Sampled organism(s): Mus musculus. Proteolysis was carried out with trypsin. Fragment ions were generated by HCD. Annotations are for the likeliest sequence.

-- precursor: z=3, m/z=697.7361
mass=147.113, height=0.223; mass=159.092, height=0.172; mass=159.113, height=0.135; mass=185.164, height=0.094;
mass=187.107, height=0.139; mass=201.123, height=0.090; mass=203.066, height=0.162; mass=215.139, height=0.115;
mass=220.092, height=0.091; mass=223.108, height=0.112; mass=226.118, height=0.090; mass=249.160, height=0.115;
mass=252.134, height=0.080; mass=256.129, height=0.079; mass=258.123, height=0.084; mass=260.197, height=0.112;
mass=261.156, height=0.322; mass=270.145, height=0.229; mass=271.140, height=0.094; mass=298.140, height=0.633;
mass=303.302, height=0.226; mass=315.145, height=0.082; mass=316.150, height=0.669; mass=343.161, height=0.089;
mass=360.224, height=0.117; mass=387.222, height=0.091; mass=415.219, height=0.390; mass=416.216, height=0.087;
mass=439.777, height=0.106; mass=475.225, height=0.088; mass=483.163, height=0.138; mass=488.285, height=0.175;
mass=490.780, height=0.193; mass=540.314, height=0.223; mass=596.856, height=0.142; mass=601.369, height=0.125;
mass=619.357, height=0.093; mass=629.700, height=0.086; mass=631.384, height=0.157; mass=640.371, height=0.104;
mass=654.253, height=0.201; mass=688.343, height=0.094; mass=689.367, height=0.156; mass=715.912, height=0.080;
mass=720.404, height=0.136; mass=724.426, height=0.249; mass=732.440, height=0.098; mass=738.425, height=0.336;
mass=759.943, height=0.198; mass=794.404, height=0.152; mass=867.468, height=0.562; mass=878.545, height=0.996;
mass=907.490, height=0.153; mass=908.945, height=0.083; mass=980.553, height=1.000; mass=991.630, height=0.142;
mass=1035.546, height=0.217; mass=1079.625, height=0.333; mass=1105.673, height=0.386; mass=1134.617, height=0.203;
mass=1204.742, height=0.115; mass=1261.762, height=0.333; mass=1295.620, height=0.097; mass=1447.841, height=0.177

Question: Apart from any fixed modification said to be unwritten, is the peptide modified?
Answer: Nope.

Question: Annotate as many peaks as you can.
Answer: 147.11 is y1, 159.09 is W immonium, 159.11 is a2, 187.11 is b2, 260.20 is y2, 270.15 is b3-H2O, 271.14 is int GVN, 315.15 is int AWG, 387.22 is int TATL, 439.78 is y8++, 619.36 is int PAHTVI, 631.38 is y12++, 715.91 is y13-NH3++, 724.43 is y13++, 759.94 is y14++, 878.55 is y8, 991.63 is y9, 1105.67 is y10, 1204.74 is y11, 1261.76 is y12, 1447.84 is y13

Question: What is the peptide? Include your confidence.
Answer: VSTATLAWGVNLPAHTVIIK, almost certain, 99%

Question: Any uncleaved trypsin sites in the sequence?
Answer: Count: 0.

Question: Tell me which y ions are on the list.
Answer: y1, y2, y8, y9, y10, y11, y12, y13 and y14.